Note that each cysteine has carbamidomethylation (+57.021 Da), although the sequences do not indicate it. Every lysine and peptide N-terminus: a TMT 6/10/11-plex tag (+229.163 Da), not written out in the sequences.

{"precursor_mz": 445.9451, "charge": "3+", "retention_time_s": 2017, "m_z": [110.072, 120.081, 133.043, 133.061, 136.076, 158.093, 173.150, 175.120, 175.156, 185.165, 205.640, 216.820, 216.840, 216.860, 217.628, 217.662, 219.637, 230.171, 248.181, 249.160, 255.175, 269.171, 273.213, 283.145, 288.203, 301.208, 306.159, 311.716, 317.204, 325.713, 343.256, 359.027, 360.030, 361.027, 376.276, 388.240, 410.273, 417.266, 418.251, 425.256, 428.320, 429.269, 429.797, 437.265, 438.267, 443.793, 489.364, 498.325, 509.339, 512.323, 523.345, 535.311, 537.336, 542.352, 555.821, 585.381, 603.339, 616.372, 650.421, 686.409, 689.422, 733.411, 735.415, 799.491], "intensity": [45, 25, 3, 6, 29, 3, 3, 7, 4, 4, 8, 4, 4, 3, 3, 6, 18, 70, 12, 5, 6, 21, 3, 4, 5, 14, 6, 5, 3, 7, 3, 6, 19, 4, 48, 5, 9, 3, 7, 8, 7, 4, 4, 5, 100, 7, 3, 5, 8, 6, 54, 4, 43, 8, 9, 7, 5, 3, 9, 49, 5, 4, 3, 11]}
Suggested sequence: AHVLYFK (0.99)
Precursor mass error: +1.4 ppm
Intensity explained: 70%
Cleavages seen: 6 of 6
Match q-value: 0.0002
Protein match: Tetratricopeptide repeat protein 7B (Ttc7b, A0A8I6A7F1)
Location: 225-231
Protein's organism: Rattus norvegicus
Order taken from the database: none
Assignments:
ion	m/z
H immonium	110.072
F immonium	120.081
Y immonium	136.076
b2(2+)	219.637
whole tag	230.171
b3(2+)	269.171
a1	273.213
b1	301.208
b4(2+)	325.713
y1	376.276
a2	410.273
b2	438.267
a3	509.339
y2	523.345
b3	537.336
b4	650.421
y3	686.409
y4	799.491

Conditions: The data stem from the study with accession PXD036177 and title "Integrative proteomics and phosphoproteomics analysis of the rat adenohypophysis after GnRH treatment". Sample source (organism): Rattus norvegicus. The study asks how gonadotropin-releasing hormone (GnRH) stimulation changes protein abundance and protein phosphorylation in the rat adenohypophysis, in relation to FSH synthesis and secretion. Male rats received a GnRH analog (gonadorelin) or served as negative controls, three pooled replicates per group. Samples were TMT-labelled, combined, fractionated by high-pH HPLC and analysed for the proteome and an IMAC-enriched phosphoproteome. The sample: material: adenohypophysis; multiplexed conditions: negative control and GnRH (gonadorelin) treated. The protease used was trypsin. Spectra were acquired by HCD fragmentation; the instrument was Q Exactive HF.